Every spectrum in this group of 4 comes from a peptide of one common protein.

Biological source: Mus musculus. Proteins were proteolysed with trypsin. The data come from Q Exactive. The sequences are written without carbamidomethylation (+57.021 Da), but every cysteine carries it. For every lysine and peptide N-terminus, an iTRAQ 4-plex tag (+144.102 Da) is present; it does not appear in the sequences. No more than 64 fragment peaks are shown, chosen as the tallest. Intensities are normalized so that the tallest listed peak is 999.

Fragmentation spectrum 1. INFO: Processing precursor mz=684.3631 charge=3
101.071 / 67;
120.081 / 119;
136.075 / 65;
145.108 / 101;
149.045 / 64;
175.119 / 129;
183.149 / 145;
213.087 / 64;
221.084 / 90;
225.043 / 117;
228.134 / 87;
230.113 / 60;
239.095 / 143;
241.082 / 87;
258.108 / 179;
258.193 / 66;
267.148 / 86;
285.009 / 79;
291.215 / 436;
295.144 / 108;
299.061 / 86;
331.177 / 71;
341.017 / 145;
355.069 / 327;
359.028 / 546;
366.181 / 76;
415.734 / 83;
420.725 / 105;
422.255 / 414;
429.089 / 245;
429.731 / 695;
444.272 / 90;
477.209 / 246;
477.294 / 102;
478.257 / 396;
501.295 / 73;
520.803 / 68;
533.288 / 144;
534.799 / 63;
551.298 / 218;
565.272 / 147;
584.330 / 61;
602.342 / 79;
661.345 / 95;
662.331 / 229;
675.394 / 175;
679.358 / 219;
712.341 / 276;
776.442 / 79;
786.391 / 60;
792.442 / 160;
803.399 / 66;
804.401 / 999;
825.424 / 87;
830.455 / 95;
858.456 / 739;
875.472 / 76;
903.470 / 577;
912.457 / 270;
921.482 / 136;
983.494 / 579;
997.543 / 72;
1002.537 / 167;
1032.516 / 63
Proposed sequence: LWGTSDVVQEIQEMK (high, 99%)
What each peak is: y1 291.215 | y2 422.255 | y3 551.298 | y4 679.358 | y5 792.442 | y6 921.482 | b1 258.193 | b2 444.272 | b3 501.295 | b4 602.342 | b6 804.401 | b7 903.470 | b8 1002.537 | y3-H2O 533.288 | y3-H2O(2+) 267.148 | y4-H2O 661.345 | y4-NH3 662.331 | y4-H2O(2+) 331.177 | y7-NH3 1032.516 | b4-H2O 584.330 | b6-H2O 786.391 | a7 875.472 | imm(Q) 101.071 | cleaved tag 145.108

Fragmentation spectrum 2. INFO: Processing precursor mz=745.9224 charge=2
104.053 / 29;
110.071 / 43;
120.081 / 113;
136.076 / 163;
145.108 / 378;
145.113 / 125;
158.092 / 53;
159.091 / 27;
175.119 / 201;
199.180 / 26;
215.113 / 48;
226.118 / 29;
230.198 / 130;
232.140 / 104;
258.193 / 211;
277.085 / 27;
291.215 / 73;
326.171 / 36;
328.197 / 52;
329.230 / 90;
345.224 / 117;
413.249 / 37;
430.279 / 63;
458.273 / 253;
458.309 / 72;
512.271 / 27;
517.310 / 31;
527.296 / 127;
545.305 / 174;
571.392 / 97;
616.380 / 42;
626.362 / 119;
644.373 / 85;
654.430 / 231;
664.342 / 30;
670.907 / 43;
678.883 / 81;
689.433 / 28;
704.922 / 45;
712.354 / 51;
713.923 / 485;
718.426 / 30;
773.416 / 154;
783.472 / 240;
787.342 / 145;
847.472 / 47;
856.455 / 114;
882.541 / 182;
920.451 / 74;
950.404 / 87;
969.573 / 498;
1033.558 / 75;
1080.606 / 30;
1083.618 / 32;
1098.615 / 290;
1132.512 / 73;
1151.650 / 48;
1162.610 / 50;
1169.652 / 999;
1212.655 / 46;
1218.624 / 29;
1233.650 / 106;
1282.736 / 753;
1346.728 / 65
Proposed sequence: IAESVEM[Oxidation]LILGR (high, 99%)
What each peak is: y1 175.119 | y2 232.140 | y3 345.224 | y4 458.309 | y5 571.392 | y6 718.426 | y7 847.472 | y10 1162.610 | y11 1233.650 | b1 258.193 | b2 329.230 | b3 458.273 | b4 545.305 | b5 644.373 | b6 773.416 | b7 920.451 | y1-NH3 158.092 | y2-NH3 215.113 | y3-NH3 328.197 | y6-CH4SO 654.430 | y7-CH4SO 783.472 | y8-CH4SO 882.541 | y9-CH4SO 969.573 | y10-CH4SO 1098.615 | y11-CH4SO 1169.652 | b4-H2O 527.296 | b5-H2O 626.362 | b7-CH4SO 856.455 | a1 230.198 | a3 430.279 | a4 517.310 | a5 616.380 | parent-CH4SO(2+) 713.923 | imm(M) 104.053 | cleaved tag 145.108

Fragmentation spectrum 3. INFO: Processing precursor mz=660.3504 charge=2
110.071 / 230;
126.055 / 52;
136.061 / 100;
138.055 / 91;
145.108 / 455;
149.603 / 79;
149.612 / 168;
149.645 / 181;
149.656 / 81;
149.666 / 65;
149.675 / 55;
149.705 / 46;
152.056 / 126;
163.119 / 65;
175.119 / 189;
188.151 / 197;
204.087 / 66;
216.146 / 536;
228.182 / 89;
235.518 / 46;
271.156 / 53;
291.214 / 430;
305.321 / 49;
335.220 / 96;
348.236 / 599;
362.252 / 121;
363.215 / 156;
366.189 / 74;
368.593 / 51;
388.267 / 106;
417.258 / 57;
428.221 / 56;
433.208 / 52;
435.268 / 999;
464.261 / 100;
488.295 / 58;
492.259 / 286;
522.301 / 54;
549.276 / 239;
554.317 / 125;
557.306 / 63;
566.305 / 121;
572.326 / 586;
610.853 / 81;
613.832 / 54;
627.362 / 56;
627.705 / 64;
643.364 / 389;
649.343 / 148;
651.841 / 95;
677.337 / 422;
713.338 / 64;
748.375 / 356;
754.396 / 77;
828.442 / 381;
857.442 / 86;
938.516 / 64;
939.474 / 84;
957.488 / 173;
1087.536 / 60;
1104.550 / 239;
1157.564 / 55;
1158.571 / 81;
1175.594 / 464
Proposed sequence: AFEGQAHSGK (high, 99%)
What each peak is: y1 291.214 | y2 348.236 | y3 435.268 | y4 572.326 | y5 643.364 | y7 828.442 | y8 957.488 | y9 1104.550 | b1 216.146 | b2 363.215 | b3 492.259 | b4 549.276 | b5 677.337 | b6 748.375 | y3-H2O 417.258 | y4-H2O 554.317 | y6-NH3 754.396 | y8-H2O 939.474 | y9-NH3 1087.536 | a1 188.151 | a2 335.220 | a3 464.261 | a5 649.343 | parent-NH3(2+) 651.841 | imm(H) 110.071 | cleaved tag 145.108

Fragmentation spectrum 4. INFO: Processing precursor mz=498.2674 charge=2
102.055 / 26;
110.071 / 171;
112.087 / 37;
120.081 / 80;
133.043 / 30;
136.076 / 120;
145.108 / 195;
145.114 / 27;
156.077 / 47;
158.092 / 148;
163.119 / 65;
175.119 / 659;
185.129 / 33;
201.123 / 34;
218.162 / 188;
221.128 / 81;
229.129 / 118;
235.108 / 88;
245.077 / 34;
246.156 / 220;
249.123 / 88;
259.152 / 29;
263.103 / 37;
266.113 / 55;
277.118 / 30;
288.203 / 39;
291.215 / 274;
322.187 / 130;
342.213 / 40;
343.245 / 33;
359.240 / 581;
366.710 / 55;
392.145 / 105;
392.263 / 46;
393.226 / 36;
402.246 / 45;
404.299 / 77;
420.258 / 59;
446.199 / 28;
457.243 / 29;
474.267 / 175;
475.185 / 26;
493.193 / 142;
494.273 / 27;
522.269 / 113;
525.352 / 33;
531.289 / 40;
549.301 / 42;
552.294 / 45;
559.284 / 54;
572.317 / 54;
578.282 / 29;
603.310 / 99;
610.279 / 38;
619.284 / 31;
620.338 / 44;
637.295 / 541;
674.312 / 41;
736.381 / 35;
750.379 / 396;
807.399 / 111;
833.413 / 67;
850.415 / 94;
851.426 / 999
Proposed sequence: TFEDIAR (high, 99%)
What each peak is: y1 175.119 | y3 359.240 | y4 474.267 | y5 603.310 | b1 246.156 | b2 393.226 | b3 522.269 | b4 637.295 | b5 750.379 | y1-NH3 158.092 | y2-NH3 229.129 | y3-NH3 342.213 | y4-NH3 457.243 | b4-H2O 619.284 | a1 218.162 | a3 494.273 | internal IA 185.129 | internal ED 245.077 | internal FE-CO 249.123 | internal FE 277.118 | internal FED 392.145 | imm(E) 102.055 | imm(R-NH3) 112.087 | imm(F) 120.081 | cleaved tag 145.108

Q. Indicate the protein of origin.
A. Solute carrier family 2, facilitated glucose transporter member 3 (Slc2a3, P32037).

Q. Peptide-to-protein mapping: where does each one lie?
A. IAESVEMLILGR (113-124), LWGTSDVVQEIQEMK (229-243), TFEDIAR (457-463), AFEGQAHSGK (464-473).

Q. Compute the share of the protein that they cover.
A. Out of 493 residues, 44; that is 9%.